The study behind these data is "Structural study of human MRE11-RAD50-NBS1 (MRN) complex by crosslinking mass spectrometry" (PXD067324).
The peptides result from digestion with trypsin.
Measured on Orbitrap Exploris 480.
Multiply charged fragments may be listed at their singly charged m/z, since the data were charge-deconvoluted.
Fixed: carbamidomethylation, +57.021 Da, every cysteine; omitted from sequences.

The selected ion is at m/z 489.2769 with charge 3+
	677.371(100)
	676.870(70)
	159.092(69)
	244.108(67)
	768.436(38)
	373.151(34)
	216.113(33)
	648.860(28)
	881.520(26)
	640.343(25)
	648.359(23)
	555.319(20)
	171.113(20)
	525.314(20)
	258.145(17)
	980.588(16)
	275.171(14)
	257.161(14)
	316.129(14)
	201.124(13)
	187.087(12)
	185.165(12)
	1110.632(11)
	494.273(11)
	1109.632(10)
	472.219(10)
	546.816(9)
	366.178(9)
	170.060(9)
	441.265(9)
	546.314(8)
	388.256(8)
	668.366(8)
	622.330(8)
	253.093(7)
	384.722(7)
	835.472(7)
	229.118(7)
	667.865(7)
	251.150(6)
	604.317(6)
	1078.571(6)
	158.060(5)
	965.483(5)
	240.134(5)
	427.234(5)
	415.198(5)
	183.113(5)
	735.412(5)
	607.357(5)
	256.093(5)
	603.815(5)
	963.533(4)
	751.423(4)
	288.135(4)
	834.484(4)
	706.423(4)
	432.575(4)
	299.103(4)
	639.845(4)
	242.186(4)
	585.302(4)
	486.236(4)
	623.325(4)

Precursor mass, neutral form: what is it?
The value is 1464.809 Da, the product of (m/z − 1.00728) and 3.

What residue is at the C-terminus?
Residue: lysine (K).

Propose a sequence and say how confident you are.
LGWEVIKDHLQK, 99%

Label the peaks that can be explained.
275.17 → y2
388.26 → y3
525.31 → y4
640.34 → y5
768.44 → y6
384.72 → y6(2+)
881.52 → y7
441.27 → y7(2+)
980.59 → y8
1109.63 → y9
555.32 → y9(2+)
648.36 → y10(2+)
432.58 → y10(3+)
676.87 → y11(2+)
171.11 → b2
486.24 → b4
585.30 → b5
1078.57 → b9
257.16 → y2-18
258.15 → y2-17
622.33 → y5-18
546.31 → y9-18(2+)
639.85 → y10-17(2+)
667.87 → y11-18(2+)
201.12 → int. EV-28
216.11 → int. GW-28
229.12 → int. EV
242.19 → int. IK
244.11 → int. GW
251.15 → int. HL
253.09 → int. DH
288.14 → int. WE-28
316.13 → int. WE
366.18 → int. DHL
373.15 → int. GWE
415.20 → int. WEV
472.22 → int. GWEV
494.27 → int. IKDH
159.09 → imm. W
546.82 → y9-18(2+) 13C
648.86 → y10(2+) 13C
668.37 → y11-18(2+) 13C
677.37 → y11(2+) 13C
1110.63 → y9 13C